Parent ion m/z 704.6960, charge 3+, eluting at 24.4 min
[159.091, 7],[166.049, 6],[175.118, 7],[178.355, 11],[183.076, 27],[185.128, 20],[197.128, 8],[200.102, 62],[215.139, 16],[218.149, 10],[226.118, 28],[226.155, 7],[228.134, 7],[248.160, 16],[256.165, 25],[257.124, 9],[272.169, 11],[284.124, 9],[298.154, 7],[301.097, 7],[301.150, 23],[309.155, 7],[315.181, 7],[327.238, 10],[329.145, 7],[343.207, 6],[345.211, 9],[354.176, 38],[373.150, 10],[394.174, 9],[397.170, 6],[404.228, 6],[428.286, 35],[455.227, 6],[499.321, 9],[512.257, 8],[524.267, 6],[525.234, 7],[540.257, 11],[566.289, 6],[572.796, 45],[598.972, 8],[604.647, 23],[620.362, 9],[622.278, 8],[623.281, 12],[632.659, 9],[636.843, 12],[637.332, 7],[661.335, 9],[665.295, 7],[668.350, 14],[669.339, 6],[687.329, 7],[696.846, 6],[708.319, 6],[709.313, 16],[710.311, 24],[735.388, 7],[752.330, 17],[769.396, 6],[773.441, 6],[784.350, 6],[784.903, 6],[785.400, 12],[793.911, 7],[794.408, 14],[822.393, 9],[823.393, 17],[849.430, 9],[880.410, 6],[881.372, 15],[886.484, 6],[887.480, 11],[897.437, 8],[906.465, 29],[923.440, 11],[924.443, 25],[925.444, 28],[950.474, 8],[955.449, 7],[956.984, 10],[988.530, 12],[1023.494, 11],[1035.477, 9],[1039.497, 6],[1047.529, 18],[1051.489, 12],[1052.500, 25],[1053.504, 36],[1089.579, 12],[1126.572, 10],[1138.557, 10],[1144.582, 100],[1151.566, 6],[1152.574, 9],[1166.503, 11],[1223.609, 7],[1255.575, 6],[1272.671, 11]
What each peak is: 248.160 = y_2 | 620.362 = y_6 | 735.388 = y_7 | 950.474 = y_9 | 1047.529 = y_10 | 524.267 = y_10^2+ | 1144.582 = y_11 | 572.796 = y_11^2+ | 1272.671 = y_12 | 636.843 = y_12^2+ | 793.911 = y_14^2+ | 906.465 = y_16^2+ | 604.647 = y_16^3+ | 956.984 = y_17^2+ | 200.102 = b_2 | 301.150 = b_3 | 1126.572 = y_11-H2O | 784.903 = y_14-H2O^2+ | 785.400 = y_14-NH3^2+ | 849.430 = y_15-NH3^2+ | 183.076 = b_2-NH3 | 284.124 = b_3-NH3 | 822.393 = b_7-H2O | 924.443 = b_17-NH3^2+ | 354.176 = internal-PQQ | 455.227 = internal-QTPQ | 540.257 = internal-PQQW | 668.350 = internal-PQQWK | 159.091 = imm. W
Best candidate: AQTPQQWKPPSQDSATLTK - confident, 99%
Calculated mass: 2111.0647 Da
Precursor mass error: +0.7 ppm
Cleavages seen: 10 of 18
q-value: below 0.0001
Precursor neutral mass: 2111.066 Da
Residues whose order the peaks leave open: A1-Q2, P4-Q5, Q6-W7, S11-Q12, S14-L17, T18-K19

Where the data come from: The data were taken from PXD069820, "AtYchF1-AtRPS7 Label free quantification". The sample was sourced from Arabidopsis thaliana. Sample conditions: material: whole seedlings; time: 11 days old. The peptides result from digestion with trypsin. How were the spectra acquired? On Orbitrap Fusion Lumos, using HCD.